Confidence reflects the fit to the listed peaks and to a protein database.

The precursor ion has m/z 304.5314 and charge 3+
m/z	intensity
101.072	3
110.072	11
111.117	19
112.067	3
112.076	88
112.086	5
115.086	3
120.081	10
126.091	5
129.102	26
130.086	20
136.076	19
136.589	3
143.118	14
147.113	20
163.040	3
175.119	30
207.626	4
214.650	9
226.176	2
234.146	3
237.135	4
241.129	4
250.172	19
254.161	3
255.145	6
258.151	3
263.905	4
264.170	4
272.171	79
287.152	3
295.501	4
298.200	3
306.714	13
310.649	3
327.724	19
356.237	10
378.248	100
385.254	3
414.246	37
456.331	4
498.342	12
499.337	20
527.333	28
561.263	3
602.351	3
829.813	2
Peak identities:
  175.12 y1
  272.17 y2
  136.59 y2^2
  385.25 y3
  498.34 y4
  414.25 b4
  207.63 b4^2
  527.33 b5
  264.17 b5^2
  254.16 y2-H2O
  255.15 y2-NH3
  143.12 a2
  499.34 a5
  112.09 immonium R-NH3
Candidates:
#1 AVRSLLPR [0.98]
PTMs: none | Molecular formula: C40H74N14O10 | Theoretical neutral mass: 910.5712 Da | Error: +1.2 ppm | Explained intensity: 36% | Backbone bonds with an ion: 4 of 7 | Measured neutral mass: 910.572 Da | Residues whose order the peaks leave open: A1-S4

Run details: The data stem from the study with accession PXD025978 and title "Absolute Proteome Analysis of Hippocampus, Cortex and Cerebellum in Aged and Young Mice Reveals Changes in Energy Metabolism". The biological source of the sample is Mus musculus. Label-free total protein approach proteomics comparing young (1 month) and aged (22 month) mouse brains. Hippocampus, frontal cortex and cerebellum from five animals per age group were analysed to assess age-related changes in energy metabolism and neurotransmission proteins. Sample details: strain: C57BL/10J; extract: SDS lysate, MED FASP LysC and trypsin digest. The protease here was trypsin. The spectra come from Q Exactive HF, and fragmentation was by HCD.